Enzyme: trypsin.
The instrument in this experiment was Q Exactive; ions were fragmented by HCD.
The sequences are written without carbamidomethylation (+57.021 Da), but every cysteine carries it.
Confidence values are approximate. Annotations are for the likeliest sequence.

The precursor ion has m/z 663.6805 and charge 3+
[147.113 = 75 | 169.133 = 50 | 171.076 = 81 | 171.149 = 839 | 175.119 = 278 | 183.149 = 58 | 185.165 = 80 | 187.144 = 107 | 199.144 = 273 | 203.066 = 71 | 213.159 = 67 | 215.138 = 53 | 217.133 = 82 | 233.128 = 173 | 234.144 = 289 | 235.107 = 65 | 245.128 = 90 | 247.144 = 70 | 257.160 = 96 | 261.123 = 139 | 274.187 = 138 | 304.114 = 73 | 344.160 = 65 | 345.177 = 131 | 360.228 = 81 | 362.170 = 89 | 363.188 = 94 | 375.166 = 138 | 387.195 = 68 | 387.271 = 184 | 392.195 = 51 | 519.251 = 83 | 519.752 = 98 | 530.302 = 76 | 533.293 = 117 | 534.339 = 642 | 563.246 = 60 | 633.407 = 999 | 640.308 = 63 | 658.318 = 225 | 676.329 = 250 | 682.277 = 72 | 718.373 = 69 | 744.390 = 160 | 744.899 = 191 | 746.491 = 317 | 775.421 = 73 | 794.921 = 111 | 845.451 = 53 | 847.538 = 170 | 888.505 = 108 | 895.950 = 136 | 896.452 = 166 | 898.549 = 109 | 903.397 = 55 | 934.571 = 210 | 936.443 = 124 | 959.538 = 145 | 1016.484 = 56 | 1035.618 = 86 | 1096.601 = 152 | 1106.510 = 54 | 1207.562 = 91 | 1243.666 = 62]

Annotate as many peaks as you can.
y1 = 147.113; a2 = 171.149; b2 = 199.144; y2 = 234.144; SDT internal = 304.114; y3-H2O = 345.177; y3 = 363.188; PFF internal = 392.195; y5 = 533.293; y13^2 = 744.390; y13^2 13C = 744.899; y7 = 775.421; y14^2 = 794.921; y8 = 888.505; y16^2 = 895.950; y16^2 13C = 896.452; y9 = 959.538; y10 = 1096.601; y11 = 1243.666

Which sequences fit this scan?
VVSDTPFFHALIEGIESK
Match confidence: very strong, 99%
Could also be: none in contention

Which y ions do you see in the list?
y1, y2, y3, y5, y7, y8, y9, y10, y11, y13, y14 and y16.